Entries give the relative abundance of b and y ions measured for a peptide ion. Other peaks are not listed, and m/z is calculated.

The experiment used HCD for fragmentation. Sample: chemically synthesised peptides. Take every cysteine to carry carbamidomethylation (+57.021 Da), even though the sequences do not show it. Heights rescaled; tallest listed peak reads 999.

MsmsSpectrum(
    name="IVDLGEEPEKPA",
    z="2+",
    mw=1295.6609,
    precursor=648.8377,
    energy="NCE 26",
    ions=[(187.108, 649, "y2"), (213.160, 450, "b2"), (315.203, 110, "y3"), (328.187, 619, "b3"), (441.271, 80, "b4"), (444.245, 20, "y4"), (485.248, 30, "y9++"), (498.292, 50, "b5"), (541.298, 430, "y5"), (542.761, 40, "y10++"), (555.787, 20, "b10++"), (592.296, 30, "y11++"), (627.335, 80, "b6"), (670.341, 160, "y6"), (756.377, 230, "b7"), (799.383, 100, "y7"), (856.405, 649, "y8"), (969.489, 220, "y9"), (982.473, 60, "b9"), (1084.516, 999, "y10"), (1110.568, 100, "b10"), (1183.584, 110, "y11")]
)

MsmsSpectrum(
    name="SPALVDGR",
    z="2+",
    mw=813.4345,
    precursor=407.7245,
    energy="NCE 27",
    ions=[(175.119, 20, "y1"), (185.092, 400, "b2"), (232.140, 490, "y2"), (256.129, 480, "b3"), (280.164, 20, "y5++"), (347.167, 210, "y3"), (364.208, 769, "y7++"), (369.213, 130, "b4"), (446.236, 649, "y4"), (468.282, 20, "b5"), (559.320, 679, "y5"), (583.309, 10, "b6"), (630.357, 999, "y6"), (640.330, 10, "b7"), (727.410, 50, "y7")]
)

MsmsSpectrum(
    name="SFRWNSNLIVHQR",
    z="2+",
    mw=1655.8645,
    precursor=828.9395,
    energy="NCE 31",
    ions=[(175.119, 999, "y1"), (235.108, 154, "b2"), (303.178, 384, "y2"), (391.209, 384, "b3"), (440.236, 423, "y3"), (539.305, 346, "y4"), (652.389, 154, "y5"), (677.854, 154, "b11++"), (711.889, 154, "y11++"), (741.884, 192, "b12++"), (879.516, 154, "y7"), (966.548, 192, "y8"), (1005.490, 230, "b8"), (1080.591, 346, "y9"), (1118.574, 307, "b9"), (1217.643, 577, "b10"), (1266.670, 653, "y10"), (1354.702, 307, "b11"), (1482.760, 346, "b12")]
)

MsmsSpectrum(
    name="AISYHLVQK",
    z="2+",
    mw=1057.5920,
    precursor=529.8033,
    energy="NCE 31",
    ions=[(147.113, 170, "y1"), (185.128, 340, "b2"), (272.160, 110, "b3"), (275.171, 80, "y2"), (312.695, 120, "y5++"), (374.240, 150, "y3"), (394.227, 80, "y6++"), (437.743, 450, "y7++"), (487.324, 180, "y4"), (494.285, 120, "y8++"), (572.283, 90, "b5"), (624.383, 350, "y5"), (685.367, 100, "b6"), (784.435, 130, "b7"), (787.446, 190, "y6"), (874.478, 999, "y7"), (912.494, 50, "b8"), (987.562, 30, "y8")]
)

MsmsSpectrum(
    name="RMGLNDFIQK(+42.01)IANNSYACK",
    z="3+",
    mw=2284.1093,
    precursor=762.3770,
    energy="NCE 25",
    ions=[(147.113, 80, "y1"), (307.143, 170, "y2"), (378.181, 180, "y3"), (541.244, 60, "y4"), (605.798, 60, "y10++"), (623.324, 999, "b10++"), (628.276, 50, "y5"), (669.827, 170, "y11++"), (679.866, 180, "b11++"), (687.324, 200, "b6"), (715.385, 50, "b12++"), (742.319, 80, "y6"), (834.393, 290, "b7"), (856.362, 390, "y7"), (872.944, 50, "b15++"), (927.399, 889, "y8"), (947.477, 380, "b8"), (1040.483, 490, "y9"), (1075.535, 220, "b9"), (1210.589, 170, "y10"), (1245.641, 180, "b10"), (1338.647, 70, "y11"), (1358.725, 60, "b11")]
)

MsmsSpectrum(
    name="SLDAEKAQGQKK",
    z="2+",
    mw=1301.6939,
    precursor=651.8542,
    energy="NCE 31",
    ions=[(147.113, 400, "y1"), (201.123, 490, "b2"), (275.208, 420, "y2"), (316.150, 619, "b3"), (387.187, 280, "b4"), (394.243, 230, "y7++"), (460.288, 250, "y4"), (494.283, 619, "y9++"), (516.230, 300, "b5"), (551.796, 999, "y10++"), (659.383, 539, "y6"), (787.478, 519, "y7"), (916.521, 390, "y8"), (1028.501, 210, "b10"), (1102.585, 400, "y10"), (1156.596, 190, "b11")]
)

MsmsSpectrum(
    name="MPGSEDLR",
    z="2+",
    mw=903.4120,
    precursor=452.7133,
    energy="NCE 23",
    ions=[(229.101, 50, "b2"), (286.122, 10, "b3"), (288.203, 270, "y2"), (387.193, 999, "y7++"), (403.230, 10, "y3"), (532.273, 20, "y4"), (617.224, 160, "b6"), (619.305, 20, "y5"), (676.326, 220, "y6"), (773.379, 380, "y7")]
)

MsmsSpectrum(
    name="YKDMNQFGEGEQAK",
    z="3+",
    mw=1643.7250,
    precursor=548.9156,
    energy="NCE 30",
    ions=[(147.113, 70, "y1"), (218.150, 70, "y2"), (292.166, 60, "b2"), (326.642, 60, "b5++"), (346.208, 70, "y3"), (390.671, 70, "b6++"), (407.193, 40, "b3"), (464.205, 10, "b7++"), (475.251, 40, "y4"), (532.273, 390, "y5"), (538.233, 50, "b4"), (652.276, 80, "b5"), (661.315, 160, "y6"), (718.337, 999, "y7"), (741.338, 50, "y13++"), (780.334, 200, "b6"), (865.405, 250, "y8"), (927.403, 20, "b7")]
)

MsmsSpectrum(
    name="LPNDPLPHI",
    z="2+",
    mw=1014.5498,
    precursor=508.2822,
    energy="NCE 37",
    ions=[(132.102, 10, "y1"), (211.144, 90, "b2"), (269.161, 260, "y2"), (288.679, 30, "y5++"), (325.187, 10, "b3"), (366.214, 999, "y3"), (440.214, 90, "b4"), (451.740, 100, "y8++"), (479.298, 50, "y4"), (537.267, 160, "b5"), (576.350, 320, "y5"), (650.351, 70, "b6"), (691.377, 60, "y6"), (805.420, 120, "y7"), (902.473, 30, "y8")]
)

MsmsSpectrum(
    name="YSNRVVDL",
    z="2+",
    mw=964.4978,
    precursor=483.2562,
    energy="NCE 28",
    ions=[(132.102, 420, "y1"), (247.129, 839, "y2"), (251.103, 140, "b2"), (261.127, 30, "b4++"), (310.661, 90, "b5++"), (346.197, 280, "y3"), (360.195, 50, "b6++"), (417.709, 230, "b7++"), (521.247, 210, "b4"), (601.367, 50, "y5"), (620.315, 440, "b5"), (715.410, 569, "y6"), (719.383, 999, "b6"), (802.442, 849, "y7"), (834.410, 839, "b7")]
)

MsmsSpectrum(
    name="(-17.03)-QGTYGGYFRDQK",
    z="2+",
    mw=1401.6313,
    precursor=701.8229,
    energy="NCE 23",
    ions=[(147.113, 300, "y1"), (275.171, 709, "y2"), (390.198, 90, "y3"), (433.172, 150, "b4"), (457.230, 160, "y7++"), (485.741, 400, "y8++"), (490.193, 210, "b5"), (546.299, 190, "y4"), (547.215, 330, "b6"), (567.272, 300, "y9++"), (617.796, 90, "y10++"), (710.278, 90, "b7"), (856.431, 170, "y6"), (913.453, 250, "y7"), (970.474, 470, "y8"), (1013.448, 160, "b9"), (1128.474, 999, "b10"), (1133.537, 70, "y9"), (1256.533, 410, "b11")]
)

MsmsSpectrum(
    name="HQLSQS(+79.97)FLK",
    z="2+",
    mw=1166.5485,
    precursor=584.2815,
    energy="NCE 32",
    ions=[(147.113, 599, "y1"), (260.197, 260, "y2"), (266.125, 999, "b2"), (379.209, 210, "b3"), (407.265, 170, "y3"), (466.241, 90, "b4"), (574.264, 20, "y4"), (594.299, 100, "b5"), (789.354, 70, "y6"), (902.438, 170, "y7")]
)